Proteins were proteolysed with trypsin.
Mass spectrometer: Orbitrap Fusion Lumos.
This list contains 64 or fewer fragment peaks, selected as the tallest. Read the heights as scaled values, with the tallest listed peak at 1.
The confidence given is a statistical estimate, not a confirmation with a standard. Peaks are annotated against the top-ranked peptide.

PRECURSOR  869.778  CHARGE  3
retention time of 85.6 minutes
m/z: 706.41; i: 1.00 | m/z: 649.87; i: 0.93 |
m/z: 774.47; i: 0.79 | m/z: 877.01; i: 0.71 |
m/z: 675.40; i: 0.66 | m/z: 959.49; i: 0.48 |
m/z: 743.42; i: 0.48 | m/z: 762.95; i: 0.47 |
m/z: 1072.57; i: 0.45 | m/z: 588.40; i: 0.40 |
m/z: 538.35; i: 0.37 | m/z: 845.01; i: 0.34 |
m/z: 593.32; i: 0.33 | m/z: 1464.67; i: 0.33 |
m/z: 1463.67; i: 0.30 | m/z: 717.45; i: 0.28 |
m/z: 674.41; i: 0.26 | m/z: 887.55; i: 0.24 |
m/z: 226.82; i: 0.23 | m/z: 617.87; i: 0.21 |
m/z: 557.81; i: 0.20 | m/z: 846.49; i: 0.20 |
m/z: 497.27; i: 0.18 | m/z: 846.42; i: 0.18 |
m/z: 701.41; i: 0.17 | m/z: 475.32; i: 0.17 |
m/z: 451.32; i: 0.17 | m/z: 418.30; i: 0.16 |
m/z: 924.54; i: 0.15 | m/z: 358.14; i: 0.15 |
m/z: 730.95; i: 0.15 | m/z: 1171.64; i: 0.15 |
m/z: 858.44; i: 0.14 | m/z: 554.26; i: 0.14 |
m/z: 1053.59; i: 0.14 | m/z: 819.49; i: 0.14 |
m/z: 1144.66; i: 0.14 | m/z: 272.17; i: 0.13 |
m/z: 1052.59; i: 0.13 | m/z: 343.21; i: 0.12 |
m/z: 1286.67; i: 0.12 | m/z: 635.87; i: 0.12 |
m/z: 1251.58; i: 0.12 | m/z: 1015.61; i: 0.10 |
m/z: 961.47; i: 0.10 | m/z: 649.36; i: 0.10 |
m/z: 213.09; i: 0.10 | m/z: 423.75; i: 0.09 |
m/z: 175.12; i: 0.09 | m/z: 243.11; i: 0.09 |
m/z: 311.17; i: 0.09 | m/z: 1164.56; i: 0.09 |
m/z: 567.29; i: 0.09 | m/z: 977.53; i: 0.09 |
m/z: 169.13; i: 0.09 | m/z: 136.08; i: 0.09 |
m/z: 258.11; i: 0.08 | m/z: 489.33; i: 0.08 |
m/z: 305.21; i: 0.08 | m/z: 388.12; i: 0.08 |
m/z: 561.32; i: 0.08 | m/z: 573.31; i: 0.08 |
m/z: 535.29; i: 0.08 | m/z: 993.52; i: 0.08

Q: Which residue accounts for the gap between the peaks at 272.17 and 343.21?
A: The spacing comes out at 71.04. That corresponds to alanine (A), residue mass 71.04.

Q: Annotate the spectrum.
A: y1 = 175.12, internal AGE = 258.11, y2 = 272.17, whole tag = 305.21, y3 = 343.21, b1 = 418.30, b2 = 489.33, b4 = 675.40, b5 = 774.47, y7 = 846.42, b6 = 887.55, b7 = 1015.61, b8 = 1144.66, y10 = 1164.56, y11 = 1251.58, y13 = 1463.67, y13 iso1 = 1464.67

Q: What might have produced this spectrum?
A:
1. [TMTpro]-IAGEVIQEPDSGFNPFQMAPR	confident, 99%